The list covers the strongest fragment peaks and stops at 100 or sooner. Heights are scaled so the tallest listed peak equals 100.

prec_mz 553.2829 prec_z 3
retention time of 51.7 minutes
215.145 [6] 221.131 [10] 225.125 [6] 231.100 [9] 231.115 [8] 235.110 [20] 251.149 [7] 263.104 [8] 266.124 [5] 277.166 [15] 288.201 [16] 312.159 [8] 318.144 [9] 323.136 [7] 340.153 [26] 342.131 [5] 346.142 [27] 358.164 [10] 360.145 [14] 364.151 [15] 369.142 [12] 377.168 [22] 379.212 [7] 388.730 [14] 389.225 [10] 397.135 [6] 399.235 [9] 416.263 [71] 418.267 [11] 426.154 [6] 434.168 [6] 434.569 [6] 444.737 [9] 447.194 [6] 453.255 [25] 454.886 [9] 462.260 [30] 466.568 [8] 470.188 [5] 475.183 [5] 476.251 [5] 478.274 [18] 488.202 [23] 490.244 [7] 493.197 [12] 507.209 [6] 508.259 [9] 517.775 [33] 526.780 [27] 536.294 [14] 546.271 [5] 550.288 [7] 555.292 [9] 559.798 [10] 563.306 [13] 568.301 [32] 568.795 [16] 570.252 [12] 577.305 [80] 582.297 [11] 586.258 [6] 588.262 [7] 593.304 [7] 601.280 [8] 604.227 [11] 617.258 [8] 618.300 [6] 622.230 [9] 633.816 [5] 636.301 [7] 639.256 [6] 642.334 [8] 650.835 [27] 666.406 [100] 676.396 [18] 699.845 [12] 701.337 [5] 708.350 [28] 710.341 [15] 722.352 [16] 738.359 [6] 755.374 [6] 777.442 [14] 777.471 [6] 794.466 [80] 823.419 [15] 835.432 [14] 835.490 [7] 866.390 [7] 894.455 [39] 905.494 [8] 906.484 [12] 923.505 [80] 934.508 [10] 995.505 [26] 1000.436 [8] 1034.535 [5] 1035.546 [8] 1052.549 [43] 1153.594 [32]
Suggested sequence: ELDFTEEQIHQIR
Chance of being right: 99%
Alternatives: none
Mods: none; Theoretical neutral mass: 1656.8107 Da; Precursor mass error: +9.7 ppm; Share of listed intensity explained: 64%; Backbone bonds with an ion: 10 of 12; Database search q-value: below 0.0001; Protein match: Ankyrin-2 (ANK2, Q01484); Residues: 3590-3602; Neutral mass: 1656.827 Da; Order taken from the database: E1-L2, I12-R13
Peak labels: {"b2-H2O": 225.125, "internal TE": 231.100, "internal DF-CO": 235.110, "internal IH": 251.149, "internal DF": 263.104, "internal HQ": 266.124, "y4++": 277.166, "y2": 288.201, "b3-H2O": 340.153, "internal DFT-H2O": 346.142, "b3": 358.164, "internal DFT": 364.151, "internal QIH": 379.212, "y6-NH3++": 389.225, "y3-NH3": 399.235, "y3": 416.263, "y7-H2O++": 453.255, "y7++": 462.260, "internal TEEQ": 488.202, "internal DFTE": 493.197, "internal FTEE": 507.209, "y8-H2O++": 517.775, "y8++": 526.780, "y4-NH3": 536.294, "y9-H2O++": 568.301, "y9-NH3++": 568.795, "y9++": 577.305, "b5-H2O": 588.262, "y10-NH3++": 642.334, "y10++": 650.835, "y5": 666.406, "y11-NH3++": 699.845, "y11++": 708.350, "y6-NH3": 777.442, "y6": 794.466, "y7-H2O": 905.494, "y7-NH3": 906.484, "y7": 923.505, "y8-H2O": 1034.535, "y8": 1052.549, "y9": 1153.594}

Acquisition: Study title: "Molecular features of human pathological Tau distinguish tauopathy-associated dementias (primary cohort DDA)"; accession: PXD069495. Origin (species): Homo sapiens. The sample: material: cerebral cortex; clinical group: Alzheimer disease; extract: sarkosyl-insoluble fraction. Cleaved with trypsin. The peptides were measured on timsTOF Pro.